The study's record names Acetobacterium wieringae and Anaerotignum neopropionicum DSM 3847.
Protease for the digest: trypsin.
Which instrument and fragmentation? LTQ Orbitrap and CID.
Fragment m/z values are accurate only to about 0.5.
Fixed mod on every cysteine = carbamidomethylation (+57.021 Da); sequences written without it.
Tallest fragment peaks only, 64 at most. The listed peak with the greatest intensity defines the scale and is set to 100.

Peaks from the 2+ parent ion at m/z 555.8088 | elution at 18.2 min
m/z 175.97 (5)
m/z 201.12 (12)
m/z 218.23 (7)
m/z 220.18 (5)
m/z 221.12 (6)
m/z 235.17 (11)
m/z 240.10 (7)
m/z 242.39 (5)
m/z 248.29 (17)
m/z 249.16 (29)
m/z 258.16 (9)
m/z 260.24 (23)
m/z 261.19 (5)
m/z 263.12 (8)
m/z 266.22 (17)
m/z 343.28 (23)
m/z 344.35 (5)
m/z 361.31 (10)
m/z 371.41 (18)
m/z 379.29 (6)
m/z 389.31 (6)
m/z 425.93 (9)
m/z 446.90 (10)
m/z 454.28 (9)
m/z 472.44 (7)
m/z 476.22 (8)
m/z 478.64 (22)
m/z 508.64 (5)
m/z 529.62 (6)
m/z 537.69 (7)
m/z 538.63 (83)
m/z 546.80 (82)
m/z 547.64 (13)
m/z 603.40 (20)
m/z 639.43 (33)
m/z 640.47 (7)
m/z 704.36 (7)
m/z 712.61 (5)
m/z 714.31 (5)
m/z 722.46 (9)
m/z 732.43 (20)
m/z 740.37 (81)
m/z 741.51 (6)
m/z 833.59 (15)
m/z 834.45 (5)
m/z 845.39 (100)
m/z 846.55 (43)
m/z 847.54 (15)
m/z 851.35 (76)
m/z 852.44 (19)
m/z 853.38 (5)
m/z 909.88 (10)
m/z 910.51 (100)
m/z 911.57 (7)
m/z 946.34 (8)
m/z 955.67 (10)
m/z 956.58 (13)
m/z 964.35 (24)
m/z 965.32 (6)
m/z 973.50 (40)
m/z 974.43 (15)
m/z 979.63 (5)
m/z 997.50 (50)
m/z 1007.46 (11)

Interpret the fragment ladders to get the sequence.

Neutral precursor mass: 1109.603 Da, from m/z 555.8088 at charge 2+.

y ladder, starting at 19.018 for water plus a proton, read from the C-terminus:
y2 260.24: +241.22 = a gap, perhaps K/Q + L/I
y3 389.31: +129.07 = E
y5 603.40: +214.09 = a gap, perhaps D + V, or L/I + T
y6 732.43: +129.03 = E
y7 845.39: +112.96 = L/I
y8 973.50: +128.11 = K/Q
Remainder from the last y ion to MH+: 137.11 = H

The b series is read from the N-terminus and starts from a proton (1.007):
b2 266.22: +265.21 = a gap, perhaps H + K/Q
b3 379.29: +113.07 = L/I
b 722.46: +343.17 = a gap (residues unknown)
b 851.35: +128.89 = E
b 964.35: +113.00 = L/I
Gap between the last b ion and the whole peptide (MH+, less water): 128.25 = K/Q

Combined: H(K/Q)LE<gap 214.09>EL(K/Q). These steps give only the mass of each gap. L stands for leucine or isoleucine, which have the same mass.

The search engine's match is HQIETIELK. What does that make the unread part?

TI accounts for the 214.09 gap (calc. 214.132).
The whole peptide comes to 1109.608 Da, against 1109.603 measured.

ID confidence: 99%
Peak assignments: 845.39: y7, 546.80: prec-H2O(2+), 851.35: b7, 846.55: y7 iso1, 973.50: y8, 249.16: b2-NH3, 964.35: b8, 260.24: y2, 732.43: y6, 603.40: y5, 852.44: b7 iso1, 266.22: b2, 248.29: b2-H2O, 974.43: y8 iso1, 956.58: y8-NH3, 361.31: b3-H2O, 722.46: b6, 946.34: b8-H2O, 704.36: b6-H2O, 965.32: b8 iso1, 389.31: y3, 379.29: b3, 714.31: y6-H2O